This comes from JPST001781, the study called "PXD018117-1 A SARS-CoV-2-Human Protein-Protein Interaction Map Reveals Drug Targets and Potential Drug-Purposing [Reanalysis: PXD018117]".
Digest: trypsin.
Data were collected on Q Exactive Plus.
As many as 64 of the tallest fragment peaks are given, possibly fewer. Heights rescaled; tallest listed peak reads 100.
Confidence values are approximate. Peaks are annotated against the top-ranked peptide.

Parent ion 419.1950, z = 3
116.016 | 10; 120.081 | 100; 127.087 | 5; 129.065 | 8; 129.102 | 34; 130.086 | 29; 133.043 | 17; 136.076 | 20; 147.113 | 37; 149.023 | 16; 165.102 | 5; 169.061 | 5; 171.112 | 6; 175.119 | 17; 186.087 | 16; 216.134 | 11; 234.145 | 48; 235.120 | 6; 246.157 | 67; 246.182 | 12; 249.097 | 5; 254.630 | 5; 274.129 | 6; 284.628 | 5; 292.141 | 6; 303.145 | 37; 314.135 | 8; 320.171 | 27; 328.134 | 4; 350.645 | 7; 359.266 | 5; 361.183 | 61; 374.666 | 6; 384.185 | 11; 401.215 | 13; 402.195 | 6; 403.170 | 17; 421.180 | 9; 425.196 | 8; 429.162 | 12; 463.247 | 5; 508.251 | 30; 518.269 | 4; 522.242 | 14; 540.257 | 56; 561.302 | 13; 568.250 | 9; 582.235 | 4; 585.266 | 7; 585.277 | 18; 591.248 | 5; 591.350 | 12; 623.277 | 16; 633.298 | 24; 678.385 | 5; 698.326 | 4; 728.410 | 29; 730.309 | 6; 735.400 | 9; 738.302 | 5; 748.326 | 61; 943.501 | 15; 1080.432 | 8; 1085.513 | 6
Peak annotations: y1 +R (175.119), y2 +A (246.157), y3 +D (361.183), y4 +F (508.251), y4^2 (254.630), y5 +D (623.277), y6 +D (738.302), b2 +YR (320.171), b4 +PT (518.269), b5 +D (633.298), b6 +D (748.326), b6^2 (374.666), b2-NH3 (303.145), b6-H2O (730.309), int PTD (314.135), int PTDD (429.162), immonium F (120.081), immonium Y (136.076)
Proposed sequence: YRPTDDFDAR
Certainty: 99%
Elemental formula: C54H78N16O19
Theoretical neutral mass: 1254.5629 Da
Precursor mass error: +0.2 ppm
Bonds covered: 7 of 9
Precursor neutral mass: 1254.563 Da
Order not shown by the fragments: Y1-R2, P3-T4
Another precursor seems to contribute: GPHEFC[Carbamidomethyl]SQHTMLVK, 4+, precursor 418.45. Ions: y1 (147.113), y2 (246.182), b3 (292.141), y3 (359.266), b4 (421.180), b5 (568.250), y5 (591.350), y6 (728.410), y8 (943.501), b9 (1080.432)